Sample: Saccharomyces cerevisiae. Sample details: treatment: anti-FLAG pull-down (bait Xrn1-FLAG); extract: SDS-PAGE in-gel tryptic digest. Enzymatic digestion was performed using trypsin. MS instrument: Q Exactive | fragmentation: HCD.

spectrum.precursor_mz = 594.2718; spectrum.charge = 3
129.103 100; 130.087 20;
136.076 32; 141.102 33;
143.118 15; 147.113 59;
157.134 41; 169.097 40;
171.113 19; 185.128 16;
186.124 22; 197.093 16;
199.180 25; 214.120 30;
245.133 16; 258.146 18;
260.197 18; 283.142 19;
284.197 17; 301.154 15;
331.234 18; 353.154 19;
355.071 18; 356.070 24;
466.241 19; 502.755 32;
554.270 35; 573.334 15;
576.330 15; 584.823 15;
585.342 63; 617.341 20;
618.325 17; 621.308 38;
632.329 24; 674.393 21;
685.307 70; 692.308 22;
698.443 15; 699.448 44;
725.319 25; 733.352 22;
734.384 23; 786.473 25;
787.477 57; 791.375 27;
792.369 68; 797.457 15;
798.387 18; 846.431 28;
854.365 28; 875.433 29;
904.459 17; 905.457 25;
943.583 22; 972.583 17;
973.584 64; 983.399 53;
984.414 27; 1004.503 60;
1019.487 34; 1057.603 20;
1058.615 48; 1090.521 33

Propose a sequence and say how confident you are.
  SQHLSGDEEIMM(ox)M(ox)LK | 85%
  SQHLSGDEEIM(ox)M(ox)MLK | 5%
  SQHLSGDEEIM(ox)MM(ox)LK | 5%
The fragments leave the site open.

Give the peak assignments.
129.103 y1-H2O, 130.087 y1-NH3, 147.113 y1, 260.197 y2, 353.154 b3, 466.241 b4, 554.270 y4, 621.308 y5-CH4SO, 685.307 y5, 725.319 b7, 798.387 y6, 854.365 b8, 983.399 b9

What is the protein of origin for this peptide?
m7GpppN-mRNA hydrolase (DCP2, P53550), residues 754 to 768.